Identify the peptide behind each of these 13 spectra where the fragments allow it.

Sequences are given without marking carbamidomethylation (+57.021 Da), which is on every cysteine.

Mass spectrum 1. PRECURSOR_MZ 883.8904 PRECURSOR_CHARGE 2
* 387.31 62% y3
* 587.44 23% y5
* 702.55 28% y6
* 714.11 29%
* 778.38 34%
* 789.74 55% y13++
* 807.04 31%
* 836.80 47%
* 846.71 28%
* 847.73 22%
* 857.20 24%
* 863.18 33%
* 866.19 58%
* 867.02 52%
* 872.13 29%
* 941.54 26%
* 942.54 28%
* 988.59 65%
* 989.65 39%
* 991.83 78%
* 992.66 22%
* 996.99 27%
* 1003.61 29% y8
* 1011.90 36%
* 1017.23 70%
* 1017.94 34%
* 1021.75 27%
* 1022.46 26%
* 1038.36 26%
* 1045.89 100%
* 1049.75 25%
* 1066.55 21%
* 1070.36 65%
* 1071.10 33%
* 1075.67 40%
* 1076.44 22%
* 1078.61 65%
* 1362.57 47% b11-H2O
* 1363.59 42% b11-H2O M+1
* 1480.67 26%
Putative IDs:
1) [Acetyl]-M[Oxidation]NMNSQDWDTVVLR	75%
2) [Acetyl]-MNM[Oxidation]NSQDWDTVVLR	15%
The fragments leave the site open.

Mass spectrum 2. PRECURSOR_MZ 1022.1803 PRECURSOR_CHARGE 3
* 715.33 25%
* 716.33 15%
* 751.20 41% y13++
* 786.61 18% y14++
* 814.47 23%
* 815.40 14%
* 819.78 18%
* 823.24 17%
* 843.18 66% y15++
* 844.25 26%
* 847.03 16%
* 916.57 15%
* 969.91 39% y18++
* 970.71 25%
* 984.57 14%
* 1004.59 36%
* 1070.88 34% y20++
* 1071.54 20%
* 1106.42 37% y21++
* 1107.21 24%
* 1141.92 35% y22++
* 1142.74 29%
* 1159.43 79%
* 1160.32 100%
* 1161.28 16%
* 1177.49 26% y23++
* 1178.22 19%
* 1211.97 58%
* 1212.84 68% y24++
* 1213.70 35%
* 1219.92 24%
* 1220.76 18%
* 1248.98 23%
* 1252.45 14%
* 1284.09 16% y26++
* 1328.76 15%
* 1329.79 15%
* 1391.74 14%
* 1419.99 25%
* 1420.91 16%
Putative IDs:
1) QVAAEAAAAAASDGPVLAPYSPVETPAMRPR	90%

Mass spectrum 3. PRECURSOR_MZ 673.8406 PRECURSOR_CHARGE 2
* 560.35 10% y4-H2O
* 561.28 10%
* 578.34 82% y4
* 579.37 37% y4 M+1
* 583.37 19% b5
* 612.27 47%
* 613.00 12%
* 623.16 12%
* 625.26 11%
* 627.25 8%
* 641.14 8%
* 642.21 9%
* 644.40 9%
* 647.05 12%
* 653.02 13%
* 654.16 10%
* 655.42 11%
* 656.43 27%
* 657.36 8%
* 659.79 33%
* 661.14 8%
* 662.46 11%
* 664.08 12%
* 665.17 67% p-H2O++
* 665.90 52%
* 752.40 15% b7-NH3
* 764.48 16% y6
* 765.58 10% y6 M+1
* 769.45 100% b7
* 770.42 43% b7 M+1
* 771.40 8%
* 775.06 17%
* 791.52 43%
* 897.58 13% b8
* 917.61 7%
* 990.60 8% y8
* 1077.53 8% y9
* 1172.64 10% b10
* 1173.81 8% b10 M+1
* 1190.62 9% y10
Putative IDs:
1) RLSPEADQFQR	99%

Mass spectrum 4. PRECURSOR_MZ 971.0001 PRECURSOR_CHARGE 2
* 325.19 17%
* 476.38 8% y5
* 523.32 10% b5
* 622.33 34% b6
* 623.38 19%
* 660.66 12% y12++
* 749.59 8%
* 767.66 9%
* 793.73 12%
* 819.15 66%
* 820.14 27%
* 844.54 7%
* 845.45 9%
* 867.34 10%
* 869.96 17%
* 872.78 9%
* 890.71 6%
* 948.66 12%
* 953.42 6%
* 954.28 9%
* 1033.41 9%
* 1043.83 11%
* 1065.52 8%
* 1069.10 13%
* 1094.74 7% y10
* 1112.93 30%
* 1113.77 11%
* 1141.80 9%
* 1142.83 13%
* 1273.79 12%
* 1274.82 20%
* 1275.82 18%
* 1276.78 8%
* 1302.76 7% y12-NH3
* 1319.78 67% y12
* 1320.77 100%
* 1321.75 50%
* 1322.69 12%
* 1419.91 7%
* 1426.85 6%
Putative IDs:
1) [Gln->pyro-Glu]-QSPINVPQYQVLDGKGSK	60%

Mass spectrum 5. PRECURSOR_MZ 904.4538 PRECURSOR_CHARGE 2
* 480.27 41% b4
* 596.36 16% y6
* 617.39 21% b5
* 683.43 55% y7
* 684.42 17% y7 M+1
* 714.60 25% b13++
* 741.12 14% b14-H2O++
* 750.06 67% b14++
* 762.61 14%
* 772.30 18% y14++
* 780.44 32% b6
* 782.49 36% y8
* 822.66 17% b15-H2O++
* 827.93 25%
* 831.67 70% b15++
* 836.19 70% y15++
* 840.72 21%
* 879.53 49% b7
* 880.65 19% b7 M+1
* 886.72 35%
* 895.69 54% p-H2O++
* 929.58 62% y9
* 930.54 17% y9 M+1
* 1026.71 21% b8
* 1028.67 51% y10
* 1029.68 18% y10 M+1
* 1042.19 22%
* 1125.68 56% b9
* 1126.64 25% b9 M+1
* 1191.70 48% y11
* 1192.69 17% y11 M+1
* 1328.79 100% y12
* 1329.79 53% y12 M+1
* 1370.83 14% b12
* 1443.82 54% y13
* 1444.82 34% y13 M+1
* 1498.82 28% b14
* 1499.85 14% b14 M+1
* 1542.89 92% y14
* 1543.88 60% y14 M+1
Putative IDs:
1) HKVDHYVFVSSAGAYK	99%

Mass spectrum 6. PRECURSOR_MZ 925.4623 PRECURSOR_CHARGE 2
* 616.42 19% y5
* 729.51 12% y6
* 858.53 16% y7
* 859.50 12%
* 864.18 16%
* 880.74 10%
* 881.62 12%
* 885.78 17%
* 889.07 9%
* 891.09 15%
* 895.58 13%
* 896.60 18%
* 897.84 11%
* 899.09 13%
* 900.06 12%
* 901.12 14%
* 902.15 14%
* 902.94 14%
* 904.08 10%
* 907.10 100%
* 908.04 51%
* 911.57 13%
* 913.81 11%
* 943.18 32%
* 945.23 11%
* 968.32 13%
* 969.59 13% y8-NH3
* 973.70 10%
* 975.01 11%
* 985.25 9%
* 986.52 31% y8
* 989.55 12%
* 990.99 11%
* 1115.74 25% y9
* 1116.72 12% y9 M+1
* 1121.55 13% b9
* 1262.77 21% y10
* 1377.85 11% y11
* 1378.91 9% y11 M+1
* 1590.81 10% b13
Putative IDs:
1) LLDMDFEQEIDQILK	99%

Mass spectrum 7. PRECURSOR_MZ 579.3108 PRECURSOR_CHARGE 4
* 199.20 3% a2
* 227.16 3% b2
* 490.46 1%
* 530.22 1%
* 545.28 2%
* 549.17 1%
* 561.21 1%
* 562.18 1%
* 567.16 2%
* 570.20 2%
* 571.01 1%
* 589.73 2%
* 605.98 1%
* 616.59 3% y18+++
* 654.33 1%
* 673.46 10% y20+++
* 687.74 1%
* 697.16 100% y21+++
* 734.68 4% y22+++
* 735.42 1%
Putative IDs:
1) IIAGLVDAHELAGHPSALAMATR	90%

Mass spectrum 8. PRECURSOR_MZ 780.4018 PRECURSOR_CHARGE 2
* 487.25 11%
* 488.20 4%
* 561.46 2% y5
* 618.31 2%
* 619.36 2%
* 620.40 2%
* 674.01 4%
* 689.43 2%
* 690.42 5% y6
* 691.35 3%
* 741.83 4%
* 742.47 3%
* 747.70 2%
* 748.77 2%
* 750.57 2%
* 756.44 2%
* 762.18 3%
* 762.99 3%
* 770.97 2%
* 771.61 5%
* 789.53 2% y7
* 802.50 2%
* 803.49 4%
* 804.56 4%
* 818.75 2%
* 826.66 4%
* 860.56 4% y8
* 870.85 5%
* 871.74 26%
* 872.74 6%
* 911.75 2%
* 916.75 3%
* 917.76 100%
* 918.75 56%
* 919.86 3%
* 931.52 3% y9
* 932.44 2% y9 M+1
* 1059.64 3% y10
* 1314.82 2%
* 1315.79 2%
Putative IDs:
1) LSDGQQAAVEFLGPK	90%

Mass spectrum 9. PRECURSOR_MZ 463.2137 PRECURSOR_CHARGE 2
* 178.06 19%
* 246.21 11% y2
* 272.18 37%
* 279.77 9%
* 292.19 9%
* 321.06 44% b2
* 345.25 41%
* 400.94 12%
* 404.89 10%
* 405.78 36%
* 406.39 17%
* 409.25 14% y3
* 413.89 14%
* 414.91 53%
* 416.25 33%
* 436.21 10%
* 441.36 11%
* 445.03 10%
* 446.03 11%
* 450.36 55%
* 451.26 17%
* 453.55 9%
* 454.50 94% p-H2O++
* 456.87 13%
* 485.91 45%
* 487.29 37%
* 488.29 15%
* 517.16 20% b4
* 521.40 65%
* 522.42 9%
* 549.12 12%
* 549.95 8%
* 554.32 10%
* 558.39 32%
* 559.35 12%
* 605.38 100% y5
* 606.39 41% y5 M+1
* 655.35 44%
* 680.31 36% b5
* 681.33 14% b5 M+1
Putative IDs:
1) CCPVYKV	90%

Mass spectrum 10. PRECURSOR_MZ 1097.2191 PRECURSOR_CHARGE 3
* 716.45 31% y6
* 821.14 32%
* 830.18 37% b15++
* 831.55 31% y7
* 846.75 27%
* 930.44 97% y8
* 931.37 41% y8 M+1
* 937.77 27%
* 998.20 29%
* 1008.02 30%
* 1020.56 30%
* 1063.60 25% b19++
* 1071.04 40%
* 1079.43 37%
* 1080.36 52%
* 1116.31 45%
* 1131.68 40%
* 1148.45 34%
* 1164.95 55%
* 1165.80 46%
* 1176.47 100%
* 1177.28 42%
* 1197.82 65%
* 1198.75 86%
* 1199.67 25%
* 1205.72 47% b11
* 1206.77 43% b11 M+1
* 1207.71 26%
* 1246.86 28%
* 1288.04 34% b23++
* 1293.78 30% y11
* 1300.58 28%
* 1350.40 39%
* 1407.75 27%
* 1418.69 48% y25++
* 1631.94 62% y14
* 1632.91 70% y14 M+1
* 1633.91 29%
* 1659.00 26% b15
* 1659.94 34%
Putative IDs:
1) [Acetyl]-SLIVTGADRYSPDKLPQLEAYVDEQVANR	90%

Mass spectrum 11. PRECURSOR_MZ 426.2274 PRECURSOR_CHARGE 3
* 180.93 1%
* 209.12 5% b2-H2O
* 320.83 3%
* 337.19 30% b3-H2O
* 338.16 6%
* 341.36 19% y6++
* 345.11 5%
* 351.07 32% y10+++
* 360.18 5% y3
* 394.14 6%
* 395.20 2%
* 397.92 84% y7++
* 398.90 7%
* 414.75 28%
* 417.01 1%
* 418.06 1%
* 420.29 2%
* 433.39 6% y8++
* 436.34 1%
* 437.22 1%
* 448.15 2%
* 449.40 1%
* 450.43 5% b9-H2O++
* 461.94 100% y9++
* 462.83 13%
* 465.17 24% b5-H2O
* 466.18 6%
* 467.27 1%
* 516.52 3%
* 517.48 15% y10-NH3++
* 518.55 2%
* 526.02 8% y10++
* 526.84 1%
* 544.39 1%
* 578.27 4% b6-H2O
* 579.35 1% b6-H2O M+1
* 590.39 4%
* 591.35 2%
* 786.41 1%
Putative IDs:
1) EPQGALHALQGR	99%

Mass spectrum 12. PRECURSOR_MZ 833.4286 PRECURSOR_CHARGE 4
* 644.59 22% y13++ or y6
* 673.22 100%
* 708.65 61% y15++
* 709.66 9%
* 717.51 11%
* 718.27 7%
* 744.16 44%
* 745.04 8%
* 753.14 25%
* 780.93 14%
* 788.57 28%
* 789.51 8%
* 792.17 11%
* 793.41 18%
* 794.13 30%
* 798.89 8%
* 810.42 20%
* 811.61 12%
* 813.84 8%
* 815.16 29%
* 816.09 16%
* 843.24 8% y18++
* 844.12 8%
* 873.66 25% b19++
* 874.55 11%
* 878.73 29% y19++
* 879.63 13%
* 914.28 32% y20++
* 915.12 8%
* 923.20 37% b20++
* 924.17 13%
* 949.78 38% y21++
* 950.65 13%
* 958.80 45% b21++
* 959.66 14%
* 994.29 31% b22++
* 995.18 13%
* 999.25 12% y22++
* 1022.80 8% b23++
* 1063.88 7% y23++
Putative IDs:
1) VAINYASSAGAAEEVAAAVVAAGGEAMVVGANVGKR	90%

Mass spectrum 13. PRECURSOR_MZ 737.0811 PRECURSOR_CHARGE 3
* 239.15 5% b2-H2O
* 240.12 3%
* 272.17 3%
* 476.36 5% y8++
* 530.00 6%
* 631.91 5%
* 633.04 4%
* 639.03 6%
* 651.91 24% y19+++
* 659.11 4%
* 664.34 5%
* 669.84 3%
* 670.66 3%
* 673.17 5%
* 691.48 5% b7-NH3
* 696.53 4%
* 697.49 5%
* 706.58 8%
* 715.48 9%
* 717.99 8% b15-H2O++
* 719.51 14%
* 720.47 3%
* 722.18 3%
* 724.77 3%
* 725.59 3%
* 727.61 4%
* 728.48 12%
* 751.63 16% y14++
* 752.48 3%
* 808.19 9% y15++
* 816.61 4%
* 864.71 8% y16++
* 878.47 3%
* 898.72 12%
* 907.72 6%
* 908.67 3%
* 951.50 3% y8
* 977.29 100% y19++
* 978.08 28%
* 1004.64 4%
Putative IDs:
1) QKPGALLPTPIAAPPVDDRPR	90%

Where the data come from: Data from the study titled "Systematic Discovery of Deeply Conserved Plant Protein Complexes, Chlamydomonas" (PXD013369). The sample was prepared from Chlamydomonas reinhardtii. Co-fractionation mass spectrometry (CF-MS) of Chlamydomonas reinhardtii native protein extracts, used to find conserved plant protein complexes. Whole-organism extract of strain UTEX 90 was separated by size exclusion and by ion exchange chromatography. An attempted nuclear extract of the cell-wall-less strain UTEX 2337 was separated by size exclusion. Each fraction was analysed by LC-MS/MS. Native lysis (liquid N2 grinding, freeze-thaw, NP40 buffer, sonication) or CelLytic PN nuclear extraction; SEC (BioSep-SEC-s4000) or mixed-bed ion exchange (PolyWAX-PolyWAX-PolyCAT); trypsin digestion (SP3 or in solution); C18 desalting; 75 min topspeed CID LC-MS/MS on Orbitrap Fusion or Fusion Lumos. Digest: trypsin. The fragment scans are low resolution (about ±0.5 m/z).